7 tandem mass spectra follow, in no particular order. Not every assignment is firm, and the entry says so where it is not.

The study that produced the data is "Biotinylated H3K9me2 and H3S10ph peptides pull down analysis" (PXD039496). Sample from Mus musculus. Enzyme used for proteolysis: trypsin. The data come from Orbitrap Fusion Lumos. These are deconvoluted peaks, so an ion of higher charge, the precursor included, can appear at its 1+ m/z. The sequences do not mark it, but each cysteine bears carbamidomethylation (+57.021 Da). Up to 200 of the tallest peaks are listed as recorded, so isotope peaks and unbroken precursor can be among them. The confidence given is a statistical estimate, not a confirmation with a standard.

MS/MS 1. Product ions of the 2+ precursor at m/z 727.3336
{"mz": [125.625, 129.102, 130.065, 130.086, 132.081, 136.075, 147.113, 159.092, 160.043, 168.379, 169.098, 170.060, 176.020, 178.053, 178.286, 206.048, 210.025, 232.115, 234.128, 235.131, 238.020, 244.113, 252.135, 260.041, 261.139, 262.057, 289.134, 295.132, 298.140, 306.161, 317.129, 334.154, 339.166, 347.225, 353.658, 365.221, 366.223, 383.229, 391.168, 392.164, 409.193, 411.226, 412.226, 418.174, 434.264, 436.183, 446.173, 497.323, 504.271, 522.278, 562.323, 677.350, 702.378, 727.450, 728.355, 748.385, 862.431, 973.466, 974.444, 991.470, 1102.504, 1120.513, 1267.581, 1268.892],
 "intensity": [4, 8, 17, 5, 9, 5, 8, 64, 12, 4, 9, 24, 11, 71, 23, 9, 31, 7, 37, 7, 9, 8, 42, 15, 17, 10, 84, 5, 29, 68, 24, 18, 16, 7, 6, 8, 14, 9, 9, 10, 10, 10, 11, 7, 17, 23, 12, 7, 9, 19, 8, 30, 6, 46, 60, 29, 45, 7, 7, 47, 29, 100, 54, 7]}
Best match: WFEENAS(fo)QSTVK [90%]
Peak labels:
* 129.10 = y1-H2O+
* 130.09 = y1-NH3+
* 147.11 = y1+
* 159.09 = Imm-W
* 306.16 = a2+
* 334.15 = b2+
* 347.23 = y3+
* 434.26 = y4+
* 562.32 = y5+
* 677.35 = y6+
* 748.39 = y7+
* 862.43 = y8+
* 973.47 = y9-H2O+
* 974.44 = y9-NH3+
* 991.47 = y9+
* 1102.50 = y10-H2O+
* 1120.51 = y10+
* 1267.58 = y11+

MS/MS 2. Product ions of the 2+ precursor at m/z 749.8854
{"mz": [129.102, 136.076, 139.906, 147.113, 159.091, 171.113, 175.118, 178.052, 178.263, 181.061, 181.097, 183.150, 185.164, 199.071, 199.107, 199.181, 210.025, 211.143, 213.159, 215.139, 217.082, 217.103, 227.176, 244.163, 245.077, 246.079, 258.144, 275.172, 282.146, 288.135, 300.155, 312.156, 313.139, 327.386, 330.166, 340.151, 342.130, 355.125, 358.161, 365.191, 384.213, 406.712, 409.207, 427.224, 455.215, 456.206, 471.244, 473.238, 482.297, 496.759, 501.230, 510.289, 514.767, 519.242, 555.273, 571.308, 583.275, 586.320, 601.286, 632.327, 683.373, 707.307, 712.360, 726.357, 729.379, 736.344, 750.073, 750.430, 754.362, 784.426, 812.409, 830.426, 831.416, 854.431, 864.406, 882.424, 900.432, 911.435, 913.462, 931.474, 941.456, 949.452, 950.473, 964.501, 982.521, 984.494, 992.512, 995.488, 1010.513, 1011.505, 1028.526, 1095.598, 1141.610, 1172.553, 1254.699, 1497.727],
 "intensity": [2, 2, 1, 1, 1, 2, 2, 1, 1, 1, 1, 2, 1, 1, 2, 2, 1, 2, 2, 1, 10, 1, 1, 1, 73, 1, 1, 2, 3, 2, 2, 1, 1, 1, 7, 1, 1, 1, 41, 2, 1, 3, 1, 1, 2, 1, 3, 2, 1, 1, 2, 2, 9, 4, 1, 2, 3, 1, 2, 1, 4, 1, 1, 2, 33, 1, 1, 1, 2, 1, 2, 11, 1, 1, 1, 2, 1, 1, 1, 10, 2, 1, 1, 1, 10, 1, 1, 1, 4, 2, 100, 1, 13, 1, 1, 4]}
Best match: DEILPTTPIS(fo)EQK [90%]
Peak labels:
* 129.10 = y1-H2O+
* 147.11 = y1+
* 171.11 = internal-PT-CO
* 181.10 = internal-PT-H2O
* 183.15 = internal-LP-CO
* 199.11 = internal-PT
* 199.18 = internal-IL-CO
* 211.14 = internal-LP
* 217.08 = a2+
* 227.18 = internal-IL
* 245.08 = b2+
* 246.08 = b2+ isotope
* 258.14 = y2-NH3+
* 275.17 = y2+
* 282.15 = internal-PTT-H2O
* 300.16 = internal-PTT
* 330.17 = a3+
* 340.15 = b3-H2O+
* 358.16 = b3+
* 365.19 = y6++
* 406.71 = y7-H2O++
* 455.22 = internal-PIS(fo)E
* 471.24 = b4+
* 501.23 = y4-H2O+
* 510.29 = internal-PTTPI
* 514.77 = y9++
* 519.24 = y4+
* 571.31 = y10++
* 583.28 = internal-PIS(fo)EQ
* 632.33 = y5+
* 683.37 = y12-H2O++
* 729.38 = y6+
* 812.41 = y7-H2O+
* 830.43 = y7+
* 913.46 = y8-H2O+
* 931.47 = y8+
* 1010.51 = y9-H2O+
* 1028.53 = y9+
* 1141.61 = y10+
* 1254.70 = y11+

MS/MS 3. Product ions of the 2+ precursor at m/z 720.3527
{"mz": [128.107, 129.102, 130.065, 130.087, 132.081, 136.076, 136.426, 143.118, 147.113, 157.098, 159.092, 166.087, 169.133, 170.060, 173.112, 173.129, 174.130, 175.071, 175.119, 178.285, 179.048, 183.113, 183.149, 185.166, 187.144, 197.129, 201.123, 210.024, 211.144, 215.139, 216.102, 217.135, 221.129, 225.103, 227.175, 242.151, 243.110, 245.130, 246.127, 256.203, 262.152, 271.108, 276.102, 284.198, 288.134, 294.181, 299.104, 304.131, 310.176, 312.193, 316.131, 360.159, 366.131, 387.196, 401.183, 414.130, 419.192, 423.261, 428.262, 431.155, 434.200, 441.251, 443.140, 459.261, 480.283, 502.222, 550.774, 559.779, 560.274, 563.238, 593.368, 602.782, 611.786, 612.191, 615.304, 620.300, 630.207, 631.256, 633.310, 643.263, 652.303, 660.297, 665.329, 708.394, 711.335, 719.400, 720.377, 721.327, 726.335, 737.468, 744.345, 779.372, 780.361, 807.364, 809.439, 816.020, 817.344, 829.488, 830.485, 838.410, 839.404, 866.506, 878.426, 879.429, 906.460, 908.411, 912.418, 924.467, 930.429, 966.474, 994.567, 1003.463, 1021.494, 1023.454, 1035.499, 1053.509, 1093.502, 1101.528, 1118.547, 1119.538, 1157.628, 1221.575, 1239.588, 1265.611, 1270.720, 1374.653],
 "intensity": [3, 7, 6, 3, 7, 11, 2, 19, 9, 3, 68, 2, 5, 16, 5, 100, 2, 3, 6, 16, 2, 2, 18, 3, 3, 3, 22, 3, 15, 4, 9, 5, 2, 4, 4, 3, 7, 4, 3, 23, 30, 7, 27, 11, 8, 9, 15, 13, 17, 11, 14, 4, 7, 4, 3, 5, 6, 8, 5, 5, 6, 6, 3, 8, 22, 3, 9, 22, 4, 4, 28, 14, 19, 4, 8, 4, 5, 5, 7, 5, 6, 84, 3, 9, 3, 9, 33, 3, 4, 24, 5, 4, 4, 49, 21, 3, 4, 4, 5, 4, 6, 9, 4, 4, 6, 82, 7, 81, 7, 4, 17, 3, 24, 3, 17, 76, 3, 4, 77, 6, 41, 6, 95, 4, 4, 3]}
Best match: TVWEDTDLGLYK [99%]
Peak labels:
* 129.10 = y1-H2O+
* 130.09 = y1-NH3+
* 136.08 = Imm-Y
* 147.11 = y1+
* 159.09 = Imm-W
* 173.13 = a2+
* 174.13 = a2+ isotope
* 183.11 = b2-H2O+
* 201.12 = b2+
* 284.20 = internal-LGL
* 310.18 = y2+
* 423.26 = y3+
* 431.16 = internal-WED
* 480.28 = y4+
* 593.37 = y5+
* 611.79 = y10-NH3++
* 620.30 = y10++
* 708.39 = y6+
* 809.44 = y7+
* 906.46 = y8-H2O+
* 924.47 = y8+
* 1035.50 = y9-H2O+
* 1053.51 = y9+
* 1221.58 = y10-H2O+
* 1239.59 = y10+

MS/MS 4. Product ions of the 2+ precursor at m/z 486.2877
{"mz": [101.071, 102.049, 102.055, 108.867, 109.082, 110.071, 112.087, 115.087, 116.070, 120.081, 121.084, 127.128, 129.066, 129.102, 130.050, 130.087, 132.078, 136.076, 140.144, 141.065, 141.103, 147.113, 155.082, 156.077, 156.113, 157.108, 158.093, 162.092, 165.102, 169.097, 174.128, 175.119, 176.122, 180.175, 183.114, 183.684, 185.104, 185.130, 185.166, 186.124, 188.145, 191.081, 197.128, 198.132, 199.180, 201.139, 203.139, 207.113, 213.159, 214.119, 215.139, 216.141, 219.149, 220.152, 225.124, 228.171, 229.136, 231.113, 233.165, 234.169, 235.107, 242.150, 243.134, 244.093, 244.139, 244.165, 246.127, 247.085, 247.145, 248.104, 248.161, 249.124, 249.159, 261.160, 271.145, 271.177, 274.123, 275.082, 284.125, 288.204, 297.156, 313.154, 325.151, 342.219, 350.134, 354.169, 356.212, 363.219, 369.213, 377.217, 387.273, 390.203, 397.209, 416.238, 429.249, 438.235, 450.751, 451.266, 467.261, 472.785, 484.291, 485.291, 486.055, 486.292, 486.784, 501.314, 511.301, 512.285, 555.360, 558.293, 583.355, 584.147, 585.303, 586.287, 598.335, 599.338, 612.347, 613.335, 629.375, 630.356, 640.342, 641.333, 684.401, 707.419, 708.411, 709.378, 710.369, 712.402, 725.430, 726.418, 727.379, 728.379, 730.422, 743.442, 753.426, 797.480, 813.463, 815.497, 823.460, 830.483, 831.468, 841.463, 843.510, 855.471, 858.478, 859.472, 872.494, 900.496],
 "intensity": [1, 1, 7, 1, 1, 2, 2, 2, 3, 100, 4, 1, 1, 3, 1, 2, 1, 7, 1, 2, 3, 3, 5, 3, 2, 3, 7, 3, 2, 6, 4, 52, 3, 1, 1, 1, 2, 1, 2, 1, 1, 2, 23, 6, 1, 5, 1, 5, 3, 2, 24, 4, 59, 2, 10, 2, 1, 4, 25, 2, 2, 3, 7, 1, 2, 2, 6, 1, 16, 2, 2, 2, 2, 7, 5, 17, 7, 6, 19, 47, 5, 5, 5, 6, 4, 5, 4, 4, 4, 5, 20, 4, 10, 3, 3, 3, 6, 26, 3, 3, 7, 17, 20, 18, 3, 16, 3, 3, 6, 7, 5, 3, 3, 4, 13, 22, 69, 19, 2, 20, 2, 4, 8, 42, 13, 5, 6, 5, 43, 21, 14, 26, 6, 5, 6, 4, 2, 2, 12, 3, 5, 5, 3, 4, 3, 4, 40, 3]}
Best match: VFLE(-h2o)NVIR [45%]
Peak labels:
* 112.09 = Imm-R-NH3
* 120.08 = Imm-F
* 121.08 = Imm-F isotope
* 157.11 = y1-H2O+
* 158.09 = y1-NH3+
* 175.12 = y1+
* 176.12 = y1+ isotope
* 185.17 = internal-VI-CO
* 186.12 = internal-NV-CO
* 197.13 = internal-LE(-h2o)-CO
* 198.13 = internal-LE(-h2o)-CO isotope
* 207.11 = internal-LE(-h2o)-H2O
* 213.16 = internal-VI
* 214.12 = internal-NV
* 219.15 = a2+
* 220.15 = a2+ isotope
* 225.12 = internal-LE(-h2o)
* 229.14 = b2-H2O+
* 233.17 = internal-FL-CO
* 234.17 = internal-FL-CO isotope
* 247.15 = b2+
* 261.16 = internal-FL
* 271.18 = y2-NH3+
* 288.20 = y2+
* 325.15 = internal-E(-h2o)NV
* 342.22 = b3-H2O+
* 363.22 = y6++
* 387.27 = y3+
* 438.24 = internal-LE(-h2o)NV
* 484.29 = y4-NH3+
* 501.31 = y4+
* 585.30 = b5+
* 612.35 = y5+
* 707.42 = y6-H2O+
* 708.41 = y6-NH3+
* 725.43 = y6+
* 855.47 = y7-NH3+
* 872.49 = y7+

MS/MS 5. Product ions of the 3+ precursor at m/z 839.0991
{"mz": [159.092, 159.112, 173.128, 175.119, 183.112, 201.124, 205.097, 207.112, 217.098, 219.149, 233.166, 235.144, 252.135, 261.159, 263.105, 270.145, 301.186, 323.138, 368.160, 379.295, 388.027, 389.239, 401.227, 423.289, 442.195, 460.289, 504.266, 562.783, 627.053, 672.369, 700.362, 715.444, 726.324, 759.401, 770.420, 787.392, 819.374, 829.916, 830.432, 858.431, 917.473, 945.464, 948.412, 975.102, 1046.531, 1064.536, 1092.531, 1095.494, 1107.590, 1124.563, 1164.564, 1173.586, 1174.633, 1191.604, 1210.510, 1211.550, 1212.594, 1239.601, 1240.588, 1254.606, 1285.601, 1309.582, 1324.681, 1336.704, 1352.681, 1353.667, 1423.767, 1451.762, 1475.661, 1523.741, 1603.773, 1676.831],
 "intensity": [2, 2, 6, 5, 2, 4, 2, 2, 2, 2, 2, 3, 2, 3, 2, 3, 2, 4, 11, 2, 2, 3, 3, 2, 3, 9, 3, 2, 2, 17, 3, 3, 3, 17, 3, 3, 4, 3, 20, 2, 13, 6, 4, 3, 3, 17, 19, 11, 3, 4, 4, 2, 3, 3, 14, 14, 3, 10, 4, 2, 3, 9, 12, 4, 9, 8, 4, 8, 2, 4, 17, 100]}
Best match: VTSVVFHPS(fo)QELVFSASPDATIR [35%]
Peak labels:
* 173.13 = a2+
* 175.12 = y1+
* 183.11 = b2-H2O+
* 201.12 = b2+
* 270.15 = b3-H2O+
* 460.29 = y4+
* 672.37 = y6+
* 759.40 = y7+
* 770.42 = b7+
* 830.43 = y8+
* 917.47 = y9+
* 1046.53 = y10-H2O+
* 1064.54 = y10+
* 1239.60 = b11+
* 1352.68 = b12+
* 1423.77 = a13+
* 1451.76 = b13+

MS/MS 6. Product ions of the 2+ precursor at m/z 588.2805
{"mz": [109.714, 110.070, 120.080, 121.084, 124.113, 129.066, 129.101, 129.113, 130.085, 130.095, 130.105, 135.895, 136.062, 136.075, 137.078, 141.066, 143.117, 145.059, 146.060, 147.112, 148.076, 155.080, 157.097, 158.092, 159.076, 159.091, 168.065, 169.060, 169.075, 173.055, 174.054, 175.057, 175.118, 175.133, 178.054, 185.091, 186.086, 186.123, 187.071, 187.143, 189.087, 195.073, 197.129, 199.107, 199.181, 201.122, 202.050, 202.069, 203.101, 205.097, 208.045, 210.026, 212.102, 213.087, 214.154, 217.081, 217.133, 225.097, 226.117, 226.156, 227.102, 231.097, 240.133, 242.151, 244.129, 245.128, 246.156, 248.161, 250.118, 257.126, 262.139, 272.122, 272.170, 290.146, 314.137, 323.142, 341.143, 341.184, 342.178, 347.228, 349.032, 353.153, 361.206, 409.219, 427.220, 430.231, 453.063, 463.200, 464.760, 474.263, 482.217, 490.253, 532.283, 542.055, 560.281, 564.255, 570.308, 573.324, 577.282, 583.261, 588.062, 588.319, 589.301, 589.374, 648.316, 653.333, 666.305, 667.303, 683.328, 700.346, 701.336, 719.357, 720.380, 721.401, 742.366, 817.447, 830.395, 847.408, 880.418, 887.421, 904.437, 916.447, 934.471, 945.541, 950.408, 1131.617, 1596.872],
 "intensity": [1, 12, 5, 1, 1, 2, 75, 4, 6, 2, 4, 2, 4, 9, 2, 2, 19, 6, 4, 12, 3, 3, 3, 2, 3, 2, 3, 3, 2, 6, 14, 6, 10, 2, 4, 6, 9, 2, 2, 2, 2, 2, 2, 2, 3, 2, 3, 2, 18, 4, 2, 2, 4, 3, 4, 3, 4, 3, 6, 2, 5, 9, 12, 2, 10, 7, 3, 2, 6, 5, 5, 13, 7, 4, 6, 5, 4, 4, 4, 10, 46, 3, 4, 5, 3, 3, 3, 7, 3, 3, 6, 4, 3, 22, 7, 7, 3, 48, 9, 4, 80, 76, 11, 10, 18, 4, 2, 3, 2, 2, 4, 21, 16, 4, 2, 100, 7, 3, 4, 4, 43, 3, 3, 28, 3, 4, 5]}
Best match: DGVGQAASEVS(fo)K [90%]
Peak labels:
* 129.10 = y1-H2O+
* 130.09 = y1-NH3+
* 145.06 = a2+
* 147.11 = y1+
* 173.06 = b2+
* 244.13 = a3+
* 262.14 = y2+
* 272.12 = b3+
* 361.21 = y3+
* 490.25 = y4+
* 577.28 = y5+
* 648.32 = y6+
* 701.34 = y7-H2O+
* 719.36 = y7+
* 830.40 = y8-NH3+
* 847.41 = y8+
* 887.42 = y9-NH3+
* 904.44 = y9+

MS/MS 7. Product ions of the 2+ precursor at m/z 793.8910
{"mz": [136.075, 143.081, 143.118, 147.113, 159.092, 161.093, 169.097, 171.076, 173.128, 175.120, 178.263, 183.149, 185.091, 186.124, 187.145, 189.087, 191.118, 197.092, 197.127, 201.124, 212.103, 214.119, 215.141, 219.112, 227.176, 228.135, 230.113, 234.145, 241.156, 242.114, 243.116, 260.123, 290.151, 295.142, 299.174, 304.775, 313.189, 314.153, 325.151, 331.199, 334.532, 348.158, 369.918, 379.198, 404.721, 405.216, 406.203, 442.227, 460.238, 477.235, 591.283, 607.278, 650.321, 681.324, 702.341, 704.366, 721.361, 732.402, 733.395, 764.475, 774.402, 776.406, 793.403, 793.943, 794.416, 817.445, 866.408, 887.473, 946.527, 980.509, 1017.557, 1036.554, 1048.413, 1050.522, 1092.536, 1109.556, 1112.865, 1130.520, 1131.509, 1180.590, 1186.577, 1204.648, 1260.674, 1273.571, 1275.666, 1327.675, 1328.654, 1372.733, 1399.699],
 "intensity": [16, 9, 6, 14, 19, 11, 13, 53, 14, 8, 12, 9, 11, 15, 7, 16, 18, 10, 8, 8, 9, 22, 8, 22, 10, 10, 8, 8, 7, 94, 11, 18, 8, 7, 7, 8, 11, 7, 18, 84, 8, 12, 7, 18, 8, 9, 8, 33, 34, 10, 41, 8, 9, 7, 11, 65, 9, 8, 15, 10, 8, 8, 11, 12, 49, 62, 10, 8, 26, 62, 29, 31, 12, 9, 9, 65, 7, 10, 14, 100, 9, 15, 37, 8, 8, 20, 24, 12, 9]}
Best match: STAFAEYILMEPSK [99%]
Peak labels:
* 136.08 = Imm-Y
* 147.11 = y1+
* 161.09 = a2+
* 171.08 = b2-H2O+
* 185.09 = internal-PS
* 189.09 = b2+
* 191.12 = internal-AF-CO
* 219.11 = internal-AF
* 227.18 = internal-IL
* 234.15 = y2+
* 242.11 = b3-H2O+
* 243.12 = b3-H2O+ isotope
* 260.12 = b3+
* 290.15 = internal-AFA
* 313.19 = y3-H2O+
* 331.20 = y3+
* 348.16 = internal-FAE
* 442.23 = y4-H2O+
* 460.24 = y4+
* 477.24 = internal-AEYI
* 591.28 = y5+
* 607.28 = b6+
* 704.37 = y6+
* 817.45 = y7+
* 980.51 = y8+
* 1092.54 = y9-NH3+
* 1109.56 = y9+
* 1180.59 = y10+
* 1327.68 = y11+